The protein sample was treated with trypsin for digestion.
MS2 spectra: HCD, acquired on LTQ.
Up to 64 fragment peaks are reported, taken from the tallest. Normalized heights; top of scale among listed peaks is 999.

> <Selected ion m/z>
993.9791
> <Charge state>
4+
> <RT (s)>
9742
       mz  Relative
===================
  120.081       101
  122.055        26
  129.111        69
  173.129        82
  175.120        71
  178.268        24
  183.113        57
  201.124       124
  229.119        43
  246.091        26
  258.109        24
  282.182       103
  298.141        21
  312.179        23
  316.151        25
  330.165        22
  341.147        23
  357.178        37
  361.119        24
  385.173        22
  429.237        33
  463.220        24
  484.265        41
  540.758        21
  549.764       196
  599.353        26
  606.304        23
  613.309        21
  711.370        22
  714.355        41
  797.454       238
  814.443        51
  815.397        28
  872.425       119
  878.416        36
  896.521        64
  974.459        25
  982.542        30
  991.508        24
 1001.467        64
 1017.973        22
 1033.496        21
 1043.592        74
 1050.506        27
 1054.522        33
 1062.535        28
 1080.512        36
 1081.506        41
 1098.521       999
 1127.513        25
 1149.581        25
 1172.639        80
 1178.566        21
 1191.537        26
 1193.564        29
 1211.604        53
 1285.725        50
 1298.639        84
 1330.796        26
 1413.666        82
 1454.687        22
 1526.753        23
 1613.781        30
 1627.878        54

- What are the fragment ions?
  175.120 -> y(1) +R, 312.179 -> y(2) +H, 484.265 -> y(4) +AT, 613.309 -> y(5) +E, 714.355 -> y(6) +T, 815.397 -> y(7) +T, 872.425 -> y(8) +G, 1001.467 -> y(9) +E, 1098.521 -> y(10) +P, 549.764 -> y(10)(2+), 1211.604 -> y(11) +L, 606.304 -> y(11)(2+), 1298.639 -> y(12) +S, 1413.666 -> y(13) +D, 1526.753 -> y(14) +L, 1613.781 -> y(15) +S, 1127.513 -> y(21)(2+), 201.124 -> b(2) +VT, 429.237 -> b(4) +VE, 982.542 -> b(9), 1033.496 -> b(19)(2+), 1080.512 -> y(10)-18, 540.758 -> y(10)-18(2+), 974.459 -> y(18)-17(2+), 1017.973 -> y(19)-17(2+), 183.113 -> b(2)-18, 282.182 -> b(3)-18, 711.370 -> b(7)-18, 173.129 -> a(2), 229.119 -> internal VE, 258.109 -> internal EQ, 298.141 -> internal ISD-18, 316.151 -> internal ISD, 330.165 -> internal TVE, 357.178 -> internal VEQ, 385.173 -> internal PEGT, 463.220 -> internal FSLD, 120.081 -> immonium F, 1081.506 -> y(10)-18 isotope

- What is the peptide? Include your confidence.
  VTVEQTAPRPPDWEISDSGFFSLDSLPEGTTEATHR [99%]

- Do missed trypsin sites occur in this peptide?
  No missed cleavages.

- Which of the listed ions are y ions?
  y1, y2, y4, y5, y6, y7, y8, y9, y10, y11, y12, y13, y14, y15 and y21.

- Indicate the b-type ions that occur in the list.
  b2, b4, b9 and b19.

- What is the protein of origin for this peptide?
  Hydrolase protein, MutT/nudix family (RHE_CH03062, Q2K5Q7), residues 133 to 168.